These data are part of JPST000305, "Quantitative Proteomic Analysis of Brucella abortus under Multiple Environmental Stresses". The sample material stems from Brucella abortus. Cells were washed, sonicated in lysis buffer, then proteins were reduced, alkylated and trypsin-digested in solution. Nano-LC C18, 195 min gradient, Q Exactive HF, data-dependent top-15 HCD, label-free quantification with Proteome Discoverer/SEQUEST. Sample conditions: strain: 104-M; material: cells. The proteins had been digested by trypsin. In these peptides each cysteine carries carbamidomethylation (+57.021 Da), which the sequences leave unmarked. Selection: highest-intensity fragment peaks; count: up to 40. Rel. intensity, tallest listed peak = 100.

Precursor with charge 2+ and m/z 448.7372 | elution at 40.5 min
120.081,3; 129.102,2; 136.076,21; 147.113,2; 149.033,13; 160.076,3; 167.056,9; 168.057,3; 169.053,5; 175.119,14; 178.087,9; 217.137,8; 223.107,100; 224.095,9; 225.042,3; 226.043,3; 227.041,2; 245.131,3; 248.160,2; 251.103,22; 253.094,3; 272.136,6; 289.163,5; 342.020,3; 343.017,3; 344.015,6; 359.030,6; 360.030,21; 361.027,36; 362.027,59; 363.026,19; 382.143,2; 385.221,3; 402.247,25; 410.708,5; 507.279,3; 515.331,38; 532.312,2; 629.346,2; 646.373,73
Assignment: SYMILNR
Chance of being right: 99%
Mods: none
Formula: C39H65N11O11S
Precursor error: +1.4 ppm
Explained intensity: 58%
Bond coverage: 5 of 6
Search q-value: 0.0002
Observed mass: 895.460 Da
Fragment matches:
m/z 136.076: imm(Y)
m/z 175.119: y(1)
m/z 217.137: internal-MI-CO
m/z 223.107: a(2)
m/z 245.131: internal-MI
m/z 251.103: b(2)
m/z 272.136: y(2)-NH3
m/z 289.163: y(2)
m/z 382.143: b(3)
m/z 385.221: y(3)-NH3
m/z 402.247: y(3)
m/z 515.331: y(4)
m/z 629.346: y(5)-NH3
m/z 646.373: y(5)